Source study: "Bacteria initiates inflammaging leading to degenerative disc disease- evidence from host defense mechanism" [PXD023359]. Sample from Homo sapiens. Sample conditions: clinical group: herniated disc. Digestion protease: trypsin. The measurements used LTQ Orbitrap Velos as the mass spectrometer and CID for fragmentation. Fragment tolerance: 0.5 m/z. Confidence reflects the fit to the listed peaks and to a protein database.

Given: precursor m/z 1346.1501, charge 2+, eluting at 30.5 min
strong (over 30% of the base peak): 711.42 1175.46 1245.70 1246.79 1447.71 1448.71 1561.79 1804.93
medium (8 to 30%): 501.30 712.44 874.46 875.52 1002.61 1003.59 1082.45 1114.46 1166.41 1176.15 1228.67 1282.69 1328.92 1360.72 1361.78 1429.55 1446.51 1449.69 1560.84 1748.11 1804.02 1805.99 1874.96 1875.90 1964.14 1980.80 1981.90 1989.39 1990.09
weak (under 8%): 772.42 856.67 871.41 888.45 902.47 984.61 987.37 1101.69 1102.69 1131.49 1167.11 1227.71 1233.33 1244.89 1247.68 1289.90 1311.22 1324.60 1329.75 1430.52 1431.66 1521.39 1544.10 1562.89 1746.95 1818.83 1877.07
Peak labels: y4 501.30, y6 +PI 711.42, y7 +Y 874.46, y8 +Q 1002.61, y9 +V 1101.69, y11 +GS 1245.70, y12 +D 1360.72, y13 +S 1447.71, y14 +L 1560.84, y15 +W 1746.95, y16 +G 1804.02, y16^2 902.47, y17 +A 1874.96, y19^2 +C[+71.0371]N 1082.45, y20^2 +W 1175.46, b8 888.45, b10 +GW 1131.49, b13 +LSD 1446.51, b18 1980.80, y8-H2O 984.61, y11-H2O 1227.71, y11-NH3 1228.67, b8-NH3 871.41, b10-NH3 1114.46, b13-NH3 1429.55, y6 iso1 712.44, y7 iso1 875.52, y8 iso1 1003.59, y11 iso1 1246.79, b13-NH3 iso1 1430.52, y13 iso1 1448.71, b18 iso1 1981.90
Proposed peptide: GGLDWC[+71.0371]NAGWLSDGSVQYPITKPR
How sure: fairly high
Not ruled out: none
PTMs: propionamide on C6; Elemental formula: C120H179N33O36S; Bonds covered: 14 of 23; Precursor neutral mass: 2690.286 Da; Stretches of unproven order: G1-D4, C6-N7, G14-S15, P19-I20, T21-R24